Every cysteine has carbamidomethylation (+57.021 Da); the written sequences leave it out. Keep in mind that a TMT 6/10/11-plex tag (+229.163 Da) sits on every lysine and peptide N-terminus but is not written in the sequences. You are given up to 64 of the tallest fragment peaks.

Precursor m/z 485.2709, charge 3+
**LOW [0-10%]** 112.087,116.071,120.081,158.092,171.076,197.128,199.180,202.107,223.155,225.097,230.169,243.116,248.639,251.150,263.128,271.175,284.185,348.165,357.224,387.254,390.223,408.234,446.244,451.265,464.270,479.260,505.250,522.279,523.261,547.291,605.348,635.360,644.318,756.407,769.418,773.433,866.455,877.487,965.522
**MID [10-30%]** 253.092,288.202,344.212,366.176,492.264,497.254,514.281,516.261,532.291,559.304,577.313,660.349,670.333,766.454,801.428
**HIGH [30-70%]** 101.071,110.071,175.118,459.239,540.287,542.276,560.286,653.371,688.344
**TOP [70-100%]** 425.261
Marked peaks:
mz,ion
175.12,y1
288.20,y2
425.26,y3
540.29,y4
653.37,y5
766.45,y6
344.21,b1
459.24,b2
560.29,b3
688.34,b4
801.43,b5
158.09,y1-NH3
271.18,y2-NH3
408.23,y3-NH3
522.28,y4-H2O
523.26,y4-NH3
635.36,y5-H2O
877.49,y7-NH3
542.28,b3-H2O
670.33,b4-H2O
532.29,a3
660.35,a4
773.43,a5
223.16,HI-CO internal
225.10,DH-CO internal
251.15,HI internal
253.09,DH internal
366.18,LDH internal
479.26,LLDH internal
101.07,immonium Q
110.07,immonium H
112.09,immonium R-NH3
230.17,intact tag
Leading candidate: NDTQLLDHIR, 0.99
Molecular formula: C59[13C]4H105N18[15N]O20
Precursor error: +1.4 ppm
Intensity explained: 80%
Bond coverage: 9 of 9
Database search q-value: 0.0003
Taxon: Nematostella vectensis
Measured neutral mass: 1452.791 Da
Residues the ladder does not order: none

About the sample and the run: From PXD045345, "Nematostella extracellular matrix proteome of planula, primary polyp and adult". The specimen is from Nematostella vectensis. Recorded for this sample: material: decellularized mesoglea (extracellular matrix). The peptides come from proteins digested with trypsin. The data come from Q Exactive.